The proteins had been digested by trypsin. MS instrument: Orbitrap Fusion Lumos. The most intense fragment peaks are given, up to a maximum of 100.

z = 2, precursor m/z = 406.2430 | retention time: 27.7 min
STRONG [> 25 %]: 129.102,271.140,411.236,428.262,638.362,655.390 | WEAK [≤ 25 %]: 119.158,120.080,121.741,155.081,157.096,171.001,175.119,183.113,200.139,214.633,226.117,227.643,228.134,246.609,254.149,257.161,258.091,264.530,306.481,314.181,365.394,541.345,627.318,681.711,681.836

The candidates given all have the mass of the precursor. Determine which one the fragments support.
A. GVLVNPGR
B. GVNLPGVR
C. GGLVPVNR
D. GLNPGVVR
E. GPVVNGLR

B; GVNLPGVR.

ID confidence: high
Fragment assignments: 175.119 is y1; 428.262 is y4; 214.633 is y4++; 541.345 is y5; 655.390 is y6; 157.096 is b2; 271.140 is b3; 257.161 is y2-NH3; 314.181 is y3-NH3; 411.236 is y4-NH3; 638.362 is y6-NH3; 129.102 is a2; 155.081 is internal-PG; 200.139 is internal-NL-CO; 228.134 is internal-NL; 254.149 is internal-PGV